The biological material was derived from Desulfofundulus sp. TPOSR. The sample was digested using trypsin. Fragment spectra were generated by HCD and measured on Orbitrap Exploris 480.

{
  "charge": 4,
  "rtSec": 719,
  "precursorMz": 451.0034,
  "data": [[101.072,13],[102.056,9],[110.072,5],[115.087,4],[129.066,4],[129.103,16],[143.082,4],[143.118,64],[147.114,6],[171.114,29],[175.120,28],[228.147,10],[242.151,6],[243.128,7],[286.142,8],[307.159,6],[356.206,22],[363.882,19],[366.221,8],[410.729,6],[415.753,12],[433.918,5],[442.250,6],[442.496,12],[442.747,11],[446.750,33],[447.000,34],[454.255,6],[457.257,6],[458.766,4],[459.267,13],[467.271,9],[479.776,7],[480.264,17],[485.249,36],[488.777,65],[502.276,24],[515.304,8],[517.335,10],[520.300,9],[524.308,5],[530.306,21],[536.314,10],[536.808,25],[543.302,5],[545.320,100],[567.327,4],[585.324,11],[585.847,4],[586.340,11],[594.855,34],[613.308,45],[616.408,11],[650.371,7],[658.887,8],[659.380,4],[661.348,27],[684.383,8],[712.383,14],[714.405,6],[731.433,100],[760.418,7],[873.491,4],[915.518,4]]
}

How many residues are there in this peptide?
The peptide has 15 residues.

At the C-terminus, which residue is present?
Arginine, symbol R.

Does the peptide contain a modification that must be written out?
No.

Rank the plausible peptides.
RAQEQVLSARPYARR, high, 90%

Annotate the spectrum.
101.072 → immonium Q
102.056 → immonium E
175.120 → y1
228.147 → b2
243.128 → b4++
307.159 → b5++
356.206 → b3
363.882 → y9+++
446.750 → precursor-NH3++++
447.000 → precursor-NH3++++ iso1
457.257 → a4
479.776 → y8-H2O++
480.264 → y8-NH3++
485.249 → b4
488.777 → y8++
536.314 → y9-H2O++
536.808 → y9-NH3++
545.320 → y9++
585.847 → y10-H2O++
586.340 → y10-NH3++
594.855 → y10++
613.308 → b5
650.371 → y11-NH3++
658.887 → y11++
684.383 → a6
712.383 → b6
714.405 → y12-H2O++
Another precursor seems to contribute: AVDVEKIK, charge 2, m/z 451.27; its peaks: y1 147.114, b2 171.114, b3 286.142, y4 517.335, y5 616.408, y6 731.433